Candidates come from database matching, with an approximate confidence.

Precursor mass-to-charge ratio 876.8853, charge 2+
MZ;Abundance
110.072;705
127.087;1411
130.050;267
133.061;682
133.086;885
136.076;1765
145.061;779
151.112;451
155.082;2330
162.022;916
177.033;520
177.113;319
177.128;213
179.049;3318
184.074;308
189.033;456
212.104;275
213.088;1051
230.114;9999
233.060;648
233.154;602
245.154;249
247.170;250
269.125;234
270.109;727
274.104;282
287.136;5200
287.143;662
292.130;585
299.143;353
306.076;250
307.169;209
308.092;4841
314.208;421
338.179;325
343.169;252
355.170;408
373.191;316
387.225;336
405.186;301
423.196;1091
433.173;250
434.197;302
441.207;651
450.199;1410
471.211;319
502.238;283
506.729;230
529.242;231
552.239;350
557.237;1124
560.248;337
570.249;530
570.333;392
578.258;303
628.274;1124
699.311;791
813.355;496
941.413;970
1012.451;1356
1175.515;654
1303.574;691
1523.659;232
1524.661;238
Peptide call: (ac)-VDYHAANQAYQYGPN
Confidence: 0.99
Chemical formula: C78H105N21O26
Monoisotopic mass: 1751.7540 Da
Precursor mass error: +1.2 ppm
Intensity explained: 61%
Bonds covered: 11 of 14
From protein: Alpha-actinin-4 (Actn4, P57780)
Position in protein: 2-16
Taxon: Mus musculus
Precursor neutral mass: 1751.756 Da
Ions assigned:
230.114: y2
287.136: y3
155.082: int GP
136.076: immonium Y
127.087: int GP-CO
450.199: y4
1012.451: b9
557.237: b4
628.274: b5
213.088: y2-NH3
941.413: b8
699.311: b6
270.109: y3-NH3
110.072: immonium H
1303.574: b11
133.061: y1
1175.515: b10
292.130: int YQ
813.355: b7
471.211: b8 2+
578.258: y5
212.104: y2-H2O
433.173: y4-NH3
1524.661: b13 13C
269.125: y3-H2O
1523.659: b13
529.242: a4
506.729: b9 2+

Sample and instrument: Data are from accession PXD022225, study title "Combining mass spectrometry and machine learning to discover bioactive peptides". The sample under study is from Mus musculus. Recorded for this sample: material: liver; strain: C57BL/KS; genotype: Lepr db/+; health: lean control; time: age 15 weeks. Enzyme field: none; sample not digested. MS/MS fragmentation: HCD.